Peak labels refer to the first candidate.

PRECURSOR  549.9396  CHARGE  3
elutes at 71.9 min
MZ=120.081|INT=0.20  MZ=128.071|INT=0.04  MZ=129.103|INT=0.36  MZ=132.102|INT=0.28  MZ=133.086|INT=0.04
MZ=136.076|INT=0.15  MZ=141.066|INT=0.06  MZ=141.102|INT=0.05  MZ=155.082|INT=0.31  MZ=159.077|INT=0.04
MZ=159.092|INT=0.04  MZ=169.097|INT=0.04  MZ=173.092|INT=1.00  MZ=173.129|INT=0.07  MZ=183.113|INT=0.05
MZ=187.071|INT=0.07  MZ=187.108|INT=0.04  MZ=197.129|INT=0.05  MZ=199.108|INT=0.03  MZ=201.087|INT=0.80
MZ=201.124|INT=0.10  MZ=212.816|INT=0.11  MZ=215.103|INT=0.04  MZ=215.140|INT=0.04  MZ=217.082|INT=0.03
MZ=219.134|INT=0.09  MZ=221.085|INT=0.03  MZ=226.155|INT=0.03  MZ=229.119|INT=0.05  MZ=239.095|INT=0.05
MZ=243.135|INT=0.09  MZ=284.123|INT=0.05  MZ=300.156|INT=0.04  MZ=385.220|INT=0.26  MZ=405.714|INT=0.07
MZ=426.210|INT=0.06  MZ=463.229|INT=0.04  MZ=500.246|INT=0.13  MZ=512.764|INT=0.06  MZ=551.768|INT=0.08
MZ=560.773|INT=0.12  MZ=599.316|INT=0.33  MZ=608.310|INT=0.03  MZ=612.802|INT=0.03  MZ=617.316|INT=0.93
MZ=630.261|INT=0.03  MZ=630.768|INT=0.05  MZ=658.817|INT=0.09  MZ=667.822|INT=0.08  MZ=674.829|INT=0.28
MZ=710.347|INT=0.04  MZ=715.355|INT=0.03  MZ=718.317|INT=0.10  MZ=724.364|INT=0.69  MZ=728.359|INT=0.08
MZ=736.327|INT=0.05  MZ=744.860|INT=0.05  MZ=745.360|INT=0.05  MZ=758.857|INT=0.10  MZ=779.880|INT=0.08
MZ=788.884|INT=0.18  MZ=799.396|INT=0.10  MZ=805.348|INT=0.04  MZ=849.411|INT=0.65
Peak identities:
132.10,y1
849.41,y7
560.77,y9^2+
617.32,y10^2+
674.83,y11^2+
724.36,y12^2+
788.88,y13^2+
201.09,b2
300.16,b3
799.40,b7
612.80,b11^2+
758.86,b13^2+
243.14,y2-H2O
551.77,y9-H2O^2+
608.31,y10-H2O^2+
715.36,y12-H2O^2+
779.88,y13-H2O^2+
173.09,a2
155.08,internal PG
187.11,internal VD-CO
201.12,internal EV-CO
215.10,internal VD
229.12,internal EV
385.22,internal DLR
426.21,internal RDPG
500.25,internal DLRD
718.32,internal PGRDYE
136.08,immonium Y
Ranked matches:
1) AEVDLRDPGRDYEL: 0.99
PTMs: none | Monoisotopic mass: 1646.7900 Da | Share of listed intensity explained: 72% | Organism: Homo sapiens | Observed mass: 1646.797 Da | Order not fixed by the main ion series: R6-D7, P8-D11, Y12-E13

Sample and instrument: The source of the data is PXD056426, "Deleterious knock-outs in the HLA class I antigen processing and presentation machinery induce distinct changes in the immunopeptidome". Biological source: Homo sapiens. No protease step here; the peptides were measured undigested. Acquisition details: instrument Q Exactive HF, fragmentation HCD.